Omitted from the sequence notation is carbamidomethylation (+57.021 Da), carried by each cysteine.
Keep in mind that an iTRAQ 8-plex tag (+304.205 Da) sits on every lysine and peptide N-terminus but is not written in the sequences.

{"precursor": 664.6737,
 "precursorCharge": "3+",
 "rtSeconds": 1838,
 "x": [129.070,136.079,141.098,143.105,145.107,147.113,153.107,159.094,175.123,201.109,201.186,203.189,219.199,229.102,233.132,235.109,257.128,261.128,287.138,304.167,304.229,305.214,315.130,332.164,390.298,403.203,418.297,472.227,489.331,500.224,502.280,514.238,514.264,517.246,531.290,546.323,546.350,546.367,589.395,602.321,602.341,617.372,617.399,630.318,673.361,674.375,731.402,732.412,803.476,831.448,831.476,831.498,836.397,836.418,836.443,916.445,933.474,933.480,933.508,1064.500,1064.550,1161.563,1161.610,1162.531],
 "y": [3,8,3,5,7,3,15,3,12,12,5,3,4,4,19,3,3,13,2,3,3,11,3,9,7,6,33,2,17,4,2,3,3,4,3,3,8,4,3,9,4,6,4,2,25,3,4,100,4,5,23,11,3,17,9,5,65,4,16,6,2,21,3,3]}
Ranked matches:
- IAGADVPMPYAANLER, probability 99%
Mods: only the fixed ones
Molecular formula: C81[13C]7H142N23[15N]O26S
Monoisotopic mass: 1991.0453 Da
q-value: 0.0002
Peak assignments: b5 (732.412) | b1 (418.297) | y6 (673.361) | y10 (1161.563) | b2 (489.331) | y7 (836.418) | b6 (831.498) | whole tag (305.214) | y5 (602.321) | b3 (546.350) | a1 (390.298) | y9 (1064.500) | y8-17 (916.445) | y8 (933.480) | b4 (617.399) | internal AGAD (315.130) | y4 (531.290) | a4 (589.395) | y4-17 (514.264) | internal YA (235.109) | y2 (304.167) | internal PYAANL (630.318) | y2-17 (287.138)

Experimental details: Origin (species): Arachis hypogaea. Recorded for this sample: run type: fraction series; material: shell; extract: high-pH reversed-phase peptide fraction; itraq channels: mixed treatment conditions. Proteins were digested with trypsin. Acquisition was done on TripleTOF 5600.